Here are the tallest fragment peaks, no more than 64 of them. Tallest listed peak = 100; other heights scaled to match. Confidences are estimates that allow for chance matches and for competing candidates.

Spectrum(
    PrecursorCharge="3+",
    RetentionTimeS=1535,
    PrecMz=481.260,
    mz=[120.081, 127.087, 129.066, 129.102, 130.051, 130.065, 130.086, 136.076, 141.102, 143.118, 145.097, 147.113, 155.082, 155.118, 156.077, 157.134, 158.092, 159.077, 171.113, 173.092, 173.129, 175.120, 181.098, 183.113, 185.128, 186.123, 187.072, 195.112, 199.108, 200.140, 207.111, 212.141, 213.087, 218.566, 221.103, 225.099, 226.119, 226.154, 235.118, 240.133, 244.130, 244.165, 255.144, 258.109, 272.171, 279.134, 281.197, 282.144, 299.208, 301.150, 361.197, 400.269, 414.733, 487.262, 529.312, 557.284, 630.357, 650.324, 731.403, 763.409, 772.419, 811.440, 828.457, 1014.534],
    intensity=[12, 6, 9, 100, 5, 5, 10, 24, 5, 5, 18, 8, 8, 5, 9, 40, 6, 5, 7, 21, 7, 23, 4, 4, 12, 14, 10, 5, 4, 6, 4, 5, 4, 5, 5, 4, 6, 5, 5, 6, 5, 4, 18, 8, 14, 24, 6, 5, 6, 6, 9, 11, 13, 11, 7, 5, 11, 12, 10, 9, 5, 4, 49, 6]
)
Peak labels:
175.12,y1 +R
272.17,y2 +P
400.27,y3 +K
529.31,y4 +E
630.36,y5 +T
731.40,y6 +T
828.46,y7 +P
414.73,y7(2+)
1014.53,y9 +GE
185.13,b2 +AI
158.09,y1-17
255.14,y2-17
811.44,y7-17
157.13,a2
226.12,internal TAA-18
244.13,internal TAA
258.11,internal AGE
301.15,internal TAAG
Candidates, best first:
1) AITAAGEPTTEKPR - very high, 99%
Theoretical neutral mass: 1440.7573 Da
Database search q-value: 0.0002
Order not fixed by the main ion series: A1-I2, T3-A5, G6-E7

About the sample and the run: The digestion used trypsin. Analysis was carried out on Q Exactive HF.